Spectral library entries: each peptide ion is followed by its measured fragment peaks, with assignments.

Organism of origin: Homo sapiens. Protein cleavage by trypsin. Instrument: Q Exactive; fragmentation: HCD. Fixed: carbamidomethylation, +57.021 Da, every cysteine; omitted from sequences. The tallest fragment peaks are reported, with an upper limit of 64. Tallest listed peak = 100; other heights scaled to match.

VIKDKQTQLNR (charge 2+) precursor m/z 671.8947
(116.071,56)
(128.081,6)
(129.066,9)
(129.102,88)
(142.061,8)
(147.076,28)
(157.061,17)
(173.092,85)
(175.071,59)
(175.118,18) "y1"
(185.164,22) "a2"
(214.082,7)
(216.133,18)
(242.150,18)
(244.093,34)
(301.116,6)
(301.188,17)
(319.126,7)
(331.124,17)
(370.133,6)
(382.176,7)
(388.218,7)
(401.186,10)
(439.150,6)
(456.283,8) "b4"
(457.168,10)
(475.178,8)
(475.251,9)
(540.765,7)
(557.308,7) "y9-NH3++"
(558.246,10)
(562.284,27)
(565.819,81) "y9++"
(566.253,6)
(566.328,7)
(575.258,25)
(584.275,22)
(622.359,22) "y10++"
(631.355,23) "y5"
(634.277,6)
(653.297,25)
(653.811,7)
(662.300,11)
(663.379,18) "prec-NH3++"
(693.324,8)
(748.345,62)
(749.349,86)
(750.351,100)
(759.411,26) "y6"
(793.140,12)
(847.414,8)
(848.415,29)
(849.420,40)
(887.510,8) "y7"
(935.447,20)
(936.453,32)
(992.476,27)
(993.479,51)
(1002.534,37) "y8"
(1080.515,36)
(1130.641,19) "y9"
(1167.552,36)
(1208.536,6)
(1226.559,26)
Confidence: 99%

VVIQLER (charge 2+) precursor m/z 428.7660
(69.070,1)
(70.066,19)
(72.081,67) "imm(V)"
(84.045,1) "imm(E-H2O)"
(84.081,2)
(86.097,41) "imm(L/I)"
(89.060,1)
(98.984,4)
(101.071,1) "imm(Q)"
(110.071,1)
(112.087,4) "imm(R-NH3)"
(120.081,2)
(129.102,3)
(131.118,2)
(136.075,1)
(143.118,4)
(143.154,1)
(171.114,2)
(171.149,75) "a2"
(175.119,9) "y1"
(178.053,1)
(185.165,8) "int. VI-CO"
(199.144,41) "b2"
(208.953,4)
(210.025,2)
(213.160,4) "int. VI"
(225.123,1)
(242.149,8) "int. IQ"
(295.996,2)
(304.161,3) "y2"
(312.177,1)
(312.227,2) "b3"
(318.922,1)
(321.184,1) "y5-NH3++"
(329.697,10) "y5++"
(337.911,1)
(359.028,3)
(379.735,1)
(400.219,2) "y3-NH3"
(417.245,20) "y3"
(425.261,1)
(527.294,4) "y4-H2O"
(528.279,5) "y4-NH3"
(545.304,37) "y4"
(588.310,4)
(623.357,2)
(641.362,1) "y5-NH3"
(658.387,100) "y5"
(687.378,3)
(757.454,14) "y6"
Confidence: 99%

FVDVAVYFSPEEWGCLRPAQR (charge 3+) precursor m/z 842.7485
(175.119,8) "y1"
(187.107,9) "int. VD-CO"
(215.102,8) "int. VD"
(217.134,4)
(219.115,3)
(219.149,36) "a2"
(226.155,4)
(245.131,3)
(247.144,19) "b2"
(286.139,13) "int. DVA"
(314.172,3) "int. VDV"
(318.183,3)
(362.170,48) "b3"
(385.208,12) "int. VDVA"
(433.206,7)
(433.258,11)
(459.705,3)
(461.240,10) "b4"
(468.714,2)
(471.267,6) "y4"
(479.262,8)
(484.280,2)
(487.254,5)
(504.281,6) "a5"
(514.268,3) "b5-H2O"
(516.246,6)
(520.292,4)
(532.277,21) "b5"
(572.298,6) "y9++"
(589.773,3)
(601.322,13)
(603.345,2)
(615.421,3)
(631.344,6) "b6"
(636.815,5) "y10++"
(674.855,9)
(695.336,3)
(732.369,8)
(736.288,3)
(749.863,17) "y12++"
(793.380,31) "y13++"
(817.412,3)
(849.372,5)
(866.914,53) "y14++"
(902.427,5)
(918.408,5)
(936.415,6)
(939.941,3) "y15-NH3++"
(940.453,5)
(948.446,100) "y15++"
(957.518,17)
(997.980,65) "y16++"
(1024.983,3) "y17-NH3++"
(1033.500,77) "y17++"
(1049.496,3)
(1083.032,12) "y18++"
(1104.580,4)
(1140.546,42) "y19++"
(1178.543,14)
(1190.582,3)
(1201.640,19)
(1298.652,4)
(1325.610,8)
(1569.729,3) "b13"
Confidence: 99%

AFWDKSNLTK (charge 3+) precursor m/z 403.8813
(84.045,6)
(84.081,27) "imm(K-NH3)"
(85.011,10)
(86.097,57) "imm(L/I)"
(92.017,8)
(110.072,7)
(111.117,5)
(120.081,100) "imm(F)"
(123.117,6)
(129.102,30) "y1-H2O"
(130.065,8)
(130.086,9) "y1-NH3"
(132.081,7)
(136.076,10)
(147.113,17) "y1"
(157.013,6)
(158.060,7)
(159.092,34) "imm(W)"
(169.086,12)
(170.060,6)
(172.133,6)
(175.119,10)
(176.090,17)
(178.053,11)
(183.102,7)
(185.081,8)
(191.118,71) "a2"
(192.999,7)
(199.181,6)
(210.025,89)
(219.113,10) "b2"
(221.493,10)
(227.129,6)
(229.143,30) "y4-H2O++"
(248.160,11) "y2"
(249.101,8)
(265.960,10)
(267.118,7)
(272.171,12)
(284.143,8)
(285.087,6)
(289.132,28)
(297.491,16)
(298.491,9)
(306.161,6)
(307.142,61)
(309.138,23)
(314.177,6)
(337.224,6)
(380.201,5) "y9+++"
(393.765,7)
(397.227,11)
(397.564,13)
(468.772,10)
(473.755,13)
(487.755,13) "y8-NH3++"
(496.264,47) "y8++"
(518.792,10)
(562.320,13) "y5"
(569.802,8) "y9++"
(602.399,9)
(673.439,11)
(690.412,13) "y6"
(805.440,20) "y7"
Confidence: 99%